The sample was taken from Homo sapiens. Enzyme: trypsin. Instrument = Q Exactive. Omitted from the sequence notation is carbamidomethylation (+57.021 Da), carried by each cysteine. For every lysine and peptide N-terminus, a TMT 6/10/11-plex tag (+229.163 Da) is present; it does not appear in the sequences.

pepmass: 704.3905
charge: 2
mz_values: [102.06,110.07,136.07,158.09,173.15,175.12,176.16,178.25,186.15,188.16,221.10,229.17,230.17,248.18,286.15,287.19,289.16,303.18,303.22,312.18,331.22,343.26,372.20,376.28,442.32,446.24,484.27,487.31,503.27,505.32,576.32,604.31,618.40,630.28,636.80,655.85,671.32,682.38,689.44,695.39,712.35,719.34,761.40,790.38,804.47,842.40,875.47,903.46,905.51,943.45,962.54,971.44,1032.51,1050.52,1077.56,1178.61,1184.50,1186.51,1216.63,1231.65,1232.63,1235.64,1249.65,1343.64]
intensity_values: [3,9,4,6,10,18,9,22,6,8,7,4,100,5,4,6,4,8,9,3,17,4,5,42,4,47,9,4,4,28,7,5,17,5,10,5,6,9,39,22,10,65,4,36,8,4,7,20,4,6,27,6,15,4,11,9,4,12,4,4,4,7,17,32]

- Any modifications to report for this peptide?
  Modifications to report: none.

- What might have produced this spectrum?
  TDGTDAIEK (99%)

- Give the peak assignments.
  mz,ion
376.28,y1
505.32,y2
618.40,y3
689.44,y4
804.47,y5
905.51,y6
962.54,y7
1077.56,y8
331.22,b1
446.24,b2
503.27,b3
604.31,b4
719.34,b5
790.38,b6
903.46,b7
1032.51,b8
487.31,y2-H2O
303.22,a1
576.32,a4
695.39,parent-H2O++
102.06,Imm-E
230.17,cleaved tag